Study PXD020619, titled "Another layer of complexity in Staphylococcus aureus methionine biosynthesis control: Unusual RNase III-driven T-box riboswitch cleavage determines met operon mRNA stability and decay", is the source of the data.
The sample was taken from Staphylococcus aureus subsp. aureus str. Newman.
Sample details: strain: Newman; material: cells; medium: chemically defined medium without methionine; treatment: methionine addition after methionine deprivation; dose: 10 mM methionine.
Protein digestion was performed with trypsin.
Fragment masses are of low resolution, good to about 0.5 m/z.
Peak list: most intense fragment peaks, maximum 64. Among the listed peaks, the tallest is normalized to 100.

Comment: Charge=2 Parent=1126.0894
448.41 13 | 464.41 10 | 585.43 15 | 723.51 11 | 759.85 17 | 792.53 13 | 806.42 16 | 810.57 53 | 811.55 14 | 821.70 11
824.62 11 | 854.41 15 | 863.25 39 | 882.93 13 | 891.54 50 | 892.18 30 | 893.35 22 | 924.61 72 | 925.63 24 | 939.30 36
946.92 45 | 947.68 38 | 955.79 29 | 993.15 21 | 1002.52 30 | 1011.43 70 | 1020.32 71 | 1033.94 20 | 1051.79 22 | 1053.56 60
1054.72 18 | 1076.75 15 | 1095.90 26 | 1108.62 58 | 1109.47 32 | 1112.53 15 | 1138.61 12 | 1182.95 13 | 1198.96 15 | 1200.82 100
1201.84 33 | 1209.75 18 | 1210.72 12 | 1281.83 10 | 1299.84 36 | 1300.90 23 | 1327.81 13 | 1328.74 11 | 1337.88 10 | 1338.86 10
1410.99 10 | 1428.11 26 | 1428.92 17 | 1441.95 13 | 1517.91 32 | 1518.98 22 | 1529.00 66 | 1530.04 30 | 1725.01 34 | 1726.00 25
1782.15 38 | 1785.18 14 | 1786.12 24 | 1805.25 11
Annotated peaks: 448.41 = y4; 585.43 = y5; 723.51 = b7; 792.53 = y7-H2O; 810.57 = y7; 811.55 = y7 isotope; 824.62 = b8; 863.25 = y15++; 891.54 = y16++; 924.61 = y8; 925.63 = y8 isotope; 955.79 = y17++; 1020.32 = y18++; 1051.79 = b10; 1053.56 = y9; 1054.72 = y9 isotope; 1076.75 = y19++; 1198.96 = b11; 1200.82 = y10; 1201.84 = y10 isotope; 1281.83 = y11-H2O; 1299.84 = y11; 1300.90 = y11 isotope; 1327.81 = b12; 1328.74 = b12 isotope; 1428.11 = y12; 1428.92 = y12 isotope; 1441.95 = b13; 1529.00 = y13; 1530.04 = y13 isotope; 1725.01 = y15; 1726.00 = y15 isotope; 1782.15 = y16; 1786.12 = b16-H2O
Top candidate: VIEQGPVTQVFENPQHTVTK, probability 99%
Precursor mass error: -0.1 ppm
Intensity explained: 60%
Protein's organism: Staphylococcus aureus